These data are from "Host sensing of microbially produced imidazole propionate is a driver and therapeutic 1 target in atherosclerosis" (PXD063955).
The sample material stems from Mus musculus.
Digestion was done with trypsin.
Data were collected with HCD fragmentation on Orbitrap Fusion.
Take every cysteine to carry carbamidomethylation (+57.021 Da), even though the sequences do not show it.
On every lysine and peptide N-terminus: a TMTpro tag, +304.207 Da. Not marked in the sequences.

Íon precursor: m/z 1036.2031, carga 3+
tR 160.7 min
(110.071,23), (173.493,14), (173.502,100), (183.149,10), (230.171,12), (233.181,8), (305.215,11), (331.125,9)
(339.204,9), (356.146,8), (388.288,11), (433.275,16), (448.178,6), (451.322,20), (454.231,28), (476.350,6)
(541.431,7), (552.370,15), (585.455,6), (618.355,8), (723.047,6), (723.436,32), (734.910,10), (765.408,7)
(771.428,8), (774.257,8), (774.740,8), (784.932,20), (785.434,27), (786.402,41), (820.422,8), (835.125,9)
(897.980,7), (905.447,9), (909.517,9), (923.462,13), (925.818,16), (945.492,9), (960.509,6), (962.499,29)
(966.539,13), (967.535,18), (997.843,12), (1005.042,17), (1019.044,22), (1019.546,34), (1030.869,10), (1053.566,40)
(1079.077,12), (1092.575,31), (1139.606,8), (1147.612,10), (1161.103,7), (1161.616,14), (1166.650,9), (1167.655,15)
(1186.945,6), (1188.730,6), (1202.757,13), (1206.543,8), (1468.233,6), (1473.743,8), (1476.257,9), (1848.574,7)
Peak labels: imm(H) (110.071); tag ion (305.215); QSD internal (331.125); PLGA internal (339.204); PEE internal (356.146); b1 (433.275); PLGAD internal (454.231); b4 (618.355); b10²⁺ (784.932); b10²⁺ M+1 (785.434); y8 (786.402); b12²⁺ (897.980); y9-H2O (905.447); y9 (923.462); b13²⁺ (962.499); b14²⁺ (1019.044); b14²⁺ M+1 (1019.546); b15²⁺ (1092.575); b16²⁺ (1161.103)
Potential peptides:
- QGGASQSDKTPEELFHPLGADSQV | 0.90
PTMs: only the fixed ones; Molecular formula: C122[13C]14H214N32[15N]4O46; Theoretical neutral mass: 3105.5864 Da; Precursor error: +0.3 ppm; Protein: Solute carrier family 2, facilitated glucose transporter member 1 (Slc2a1, P17809); Taxon: Mus musculus; Order not fixed by the main ion series: G2-A4, S5-T10, P11-E12, P17-V24